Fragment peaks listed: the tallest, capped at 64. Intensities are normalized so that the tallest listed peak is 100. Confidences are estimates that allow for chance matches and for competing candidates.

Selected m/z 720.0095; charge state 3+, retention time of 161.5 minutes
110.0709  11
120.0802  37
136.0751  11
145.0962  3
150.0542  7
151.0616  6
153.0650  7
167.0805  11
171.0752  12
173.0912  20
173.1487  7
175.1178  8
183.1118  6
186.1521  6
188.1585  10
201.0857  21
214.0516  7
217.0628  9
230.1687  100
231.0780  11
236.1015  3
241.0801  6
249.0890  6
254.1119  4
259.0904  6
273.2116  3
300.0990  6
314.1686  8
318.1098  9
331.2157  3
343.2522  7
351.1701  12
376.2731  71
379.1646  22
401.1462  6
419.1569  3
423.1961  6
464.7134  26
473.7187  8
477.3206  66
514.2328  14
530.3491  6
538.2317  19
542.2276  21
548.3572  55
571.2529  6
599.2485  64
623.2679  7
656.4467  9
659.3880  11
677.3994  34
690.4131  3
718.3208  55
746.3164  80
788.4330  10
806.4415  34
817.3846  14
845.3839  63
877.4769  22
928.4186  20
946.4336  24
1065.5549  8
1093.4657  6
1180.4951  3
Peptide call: [TMT6plex]-C[Methylthio]YGFVTM[Oxidation]STAEEATK[TMT6plex]
Estimated confidence: 0.99
PTMs: a TMT 6/10/11-plex tag on the N-terminus, methylthio (MMTS) blocking on C1, oxidation on M7 and a TMT 6/10/11-plex tag on K15
Calculated monoisotopic mass: 2157.0198 Da
Share of listed intensity explained: 80%
Backbone bonds with an ion: 14 of 14
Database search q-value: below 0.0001
Neutral mass: 2157.007 Da
Order not fixed by the main ion series: none
Fragment matches: 120.08 -> imm(F) | 136.08 -> imm(Y) | 145.10 -> internal TA-CO | 173.09 -> internal TA | 201.09 -> internal AE | 230.17 -> cleaved tag | 231.08 -> internal TM[Oxidation]-H2O | 241.08 -> internal EE-H2O | 249.09 -> internal TM[Oxidation] | 259.09 -> internal EE | 351.17 -> a1+ | 376.27 -> y1+ | 379.16 -> b1+ | 477.32 -> y2+ | 514.23 -> a2+ | 530.35 -> y3-H2O+ | 542.23 -> b2+ | 548.36 -> y3+ | 571.25 -> a3+ | 599.25 -> b3+ | 659.39 -> y4-H2O+ | 677.40 -> y4+ | 718.32 -> a4+ | 746.32 -> b4+ | 788.43 -> y5-H2O+ | 806.44 -> y5+ | 817.38 -> a5+ | 845.38 -> b5+ | 877.48 -> y6+ | 928.42 -> b6-H2O+ | 946.43 -> b6+ | 1065.55 -> y8+ | 1093.47 -> b7+ | 1180.50 -> b8+

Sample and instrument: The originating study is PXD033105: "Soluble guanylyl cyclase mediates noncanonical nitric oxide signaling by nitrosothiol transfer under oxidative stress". The study's record names Mus musculus and Rattus norvegicus. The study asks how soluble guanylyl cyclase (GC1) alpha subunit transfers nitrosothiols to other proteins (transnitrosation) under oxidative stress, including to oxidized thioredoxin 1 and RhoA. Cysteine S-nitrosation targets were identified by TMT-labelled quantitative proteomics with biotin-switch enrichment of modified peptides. Digestion protease: trypsin. Acquisition was done on Q Exactive HF.